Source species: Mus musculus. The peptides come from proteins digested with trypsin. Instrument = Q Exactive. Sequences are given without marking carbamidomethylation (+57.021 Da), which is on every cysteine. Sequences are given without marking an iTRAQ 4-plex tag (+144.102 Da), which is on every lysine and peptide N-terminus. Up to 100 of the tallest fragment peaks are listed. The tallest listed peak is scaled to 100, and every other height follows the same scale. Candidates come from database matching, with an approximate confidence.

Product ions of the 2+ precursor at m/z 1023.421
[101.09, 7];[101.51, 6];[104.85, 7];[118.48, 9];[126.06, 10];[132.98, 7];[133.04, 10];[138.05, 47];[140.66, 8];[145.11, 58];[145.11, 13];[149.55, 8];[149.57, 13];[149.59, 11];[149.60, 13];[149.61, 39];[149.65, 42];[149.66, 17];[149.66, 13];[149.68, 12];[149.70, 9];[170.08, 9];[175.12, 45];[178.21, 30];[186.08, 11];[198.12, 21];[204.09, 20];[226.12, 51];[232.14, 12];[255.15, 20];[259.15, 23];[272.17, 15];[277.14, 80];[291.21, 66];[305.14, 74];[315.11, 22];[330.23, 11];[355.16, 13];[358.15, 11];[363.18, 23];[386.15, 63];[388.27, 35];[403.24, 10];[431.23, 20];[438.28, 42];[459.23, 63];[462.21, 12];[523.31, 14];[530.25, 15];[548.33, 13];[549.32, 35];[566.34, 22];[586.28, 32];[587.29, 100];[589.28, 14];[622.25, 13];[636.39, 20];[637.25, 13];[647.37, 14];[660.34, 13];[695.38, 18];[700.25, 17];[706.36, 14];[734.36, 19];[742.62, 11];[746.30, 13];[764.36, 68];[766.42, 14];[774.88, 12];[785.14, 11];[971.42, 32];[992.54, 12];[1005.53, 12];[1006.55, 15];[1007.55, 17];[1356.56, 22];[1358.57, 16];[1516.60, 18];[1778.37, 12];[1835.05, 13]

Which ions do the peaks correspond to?
| m/z | ion |
|---|---|
| 133.04 | immonium C(cam) |
| 145.11 | intact tag |
| 175.12 | y1 |
| 255.15 | y2-NH3 |
| 272.17 | y2 |
| 277.14 | a1 |
| 305.14 | b1 |
| 530.25 | b3 |
| 586.28 | y5 |
| 746.30 | y6 |
| 971.42 | y8 |
| 1356.56 | y11 |
| 1516.60 | y12 |

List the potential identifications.
CPQCPQCPQCPGCPR
Est. probability: 99%
Also possible: none

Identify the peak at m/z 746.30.
m/z 746.30 = y6; the last 6 residues (CPGCPR), charge 1+.